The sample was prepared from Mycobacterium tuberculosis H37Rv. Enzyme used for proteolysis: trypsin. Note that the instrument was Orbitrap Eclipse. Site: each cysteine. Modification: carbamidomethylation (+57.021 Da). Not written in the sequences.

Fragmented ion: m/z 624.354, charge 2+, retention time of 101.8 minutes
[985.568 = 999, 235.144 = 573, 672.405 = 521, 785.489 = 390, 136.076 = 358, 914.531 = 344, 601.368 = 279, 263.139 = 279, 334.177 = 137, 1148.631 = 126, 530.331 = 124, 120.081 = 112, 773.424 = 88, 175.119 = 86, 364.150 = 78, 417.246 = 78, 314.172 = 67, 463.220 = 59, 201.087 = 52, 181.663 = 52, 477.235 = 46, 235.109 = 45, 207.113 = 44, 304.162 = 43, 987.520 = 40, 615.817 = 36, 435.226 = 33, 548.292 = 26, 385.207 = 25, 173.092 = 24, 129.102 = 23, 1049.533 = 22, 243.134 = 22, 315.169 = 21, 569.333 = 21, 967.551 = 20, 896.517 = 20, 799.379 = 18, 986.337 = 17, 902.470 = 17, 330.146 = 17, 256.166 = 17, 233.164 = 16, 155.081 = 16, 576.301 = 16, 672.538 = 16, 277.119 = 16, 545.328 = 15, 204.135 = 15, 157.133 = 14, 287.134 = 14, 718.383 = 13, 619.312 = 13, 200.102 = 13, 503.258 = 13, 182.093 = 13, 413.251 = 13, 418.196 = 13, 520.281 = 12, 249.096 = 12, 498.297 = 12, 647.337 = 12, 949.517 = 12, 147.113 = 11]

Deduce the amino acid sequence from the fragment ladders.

A neutral mass of 1246.693 Da follows from the precursor at m/z 624.354 with charge 2+.

y ions, from the C-terminus, starting at water plus a proton (19.018):
y1 175.119: +156.101 = R
y2 304.162: +129.043 = E
y3 417.246: +113.084 = L/I
y4 530.331: +113.085 = L/I
y5 601.368: +71.037 = A
y6 672.405: +71.037 = A
y7 785.489: +113.084 = L/I
y8 914.531: +129.042 = E
y9 985.568: +71.037 = A
y10 1148.631: +163.063 = Y
From the final y ion to the full peptide (MH+): 99.07 = V

b series, read from the N-terminus, starting from a proton (1.007):
b2 263.139: +262.132 = a gap that fits V + Y (order open)
b3 334.177: +71.038 = A
b4 463.220: +129.043 = E
b5 576.301: +113.081 = L/I
b6 647.337: +71.036 = A
b7 718.383: +71.046 = A

Sequence matched: VYAELAALLER (theoretical mass 1246.692 Da). These steps cannot tell L from I.

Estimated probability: 0.99
Fragment matches: 175.119: y(1), 304.162: y(2), 417.246: y(3), 530.331: y(4), 601.368: y(5), 672.405: y(6), 785.489: y(7), 914.531: y(8), 985.568: y(9), 1148.631: y(10), 263.139: b(2), 334.177: b(3), 463.220: b(4), 576.301: b(5), 647.337: b(6), 718.383: b(7), 287.134: y(2)-NH3, 896.517: y(8)-H2O, 967.551: y(9)-H2O, 235.144: a(2), 435.226: a(4), 173.092: AE-CO internal, 201.087: AE internal, 207.113: YA-CO internal, 235.109: YA internal, 243.134: EL internal, 256.166: LAA internal, 314.172: AEL internal, 364.150: YAE internal, 385.207: AELA internal, 477.235: YAEL internal, 136.076: immonium Y